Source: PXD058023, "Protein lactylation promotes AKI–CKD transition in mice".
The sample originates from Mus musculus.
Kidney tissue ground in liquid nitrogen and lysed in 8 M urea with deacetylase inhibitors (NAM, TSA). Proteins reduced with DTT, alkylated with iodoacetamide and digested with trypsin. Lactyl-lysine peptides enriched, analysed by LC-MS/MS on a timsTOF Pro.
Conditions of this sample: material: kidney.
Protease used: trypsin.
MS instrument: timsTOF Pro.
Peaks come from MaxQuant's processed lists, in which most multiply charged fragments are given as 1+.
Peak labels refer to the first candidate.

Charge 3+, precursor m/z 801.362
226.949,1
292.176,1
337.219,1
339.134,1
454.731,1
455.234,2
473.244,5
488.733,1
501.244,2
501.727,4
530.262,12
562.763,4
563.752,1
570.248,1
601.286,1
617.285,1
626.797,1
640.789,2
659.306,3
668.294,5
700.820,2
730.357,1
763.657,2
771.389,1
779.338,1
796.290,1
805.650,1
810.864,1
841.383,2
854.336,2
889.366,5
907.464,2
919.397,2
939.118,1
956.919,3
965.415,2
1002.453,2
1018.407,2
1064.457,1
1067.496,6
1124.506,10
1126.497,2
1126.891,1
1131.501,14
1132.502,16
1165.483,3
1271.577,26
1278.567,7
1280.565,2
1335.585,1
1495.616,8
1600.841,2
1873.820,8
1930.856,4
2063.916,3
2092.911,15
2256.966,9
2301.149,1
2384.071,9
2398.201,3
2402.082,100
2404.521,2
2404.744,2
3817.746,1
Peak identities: [(473.244, "y3"), (530.262, "y4"), (907.464, "y6"), (1067.496, "y7"), (1124.506, "y8"), (562.763, "y8^2"), (1271.577, "y9"), (700.820, "y10^2"), (501.244, "b4"), (889.366, "b8"), (1002.453, "b9"), (501.727, "b9^2"), (1131.501, "b10"), (1278.567, "b11"), (1335.585, "b12"), (668.294, "b12^2"), (1495.616, "b13"), (965.415, "b16^2"), (2092.911, "b17"), (956.919, "b16-17^2"), (1132.502, "b10 13C")]
Peptide candidates:
  IYSHSGEDIEFGC[Carbamidomethyl]K[hydroxyisobutyryl]YGYYK (prob. 0.90)
Modified residues: carbamidomethylation on C13 and hydroxyisobutyrylation on K14 | Chemical formula: C110H152N24O35S | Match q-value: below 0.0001 | Source protein: Complement factor H (Cfh, P06909)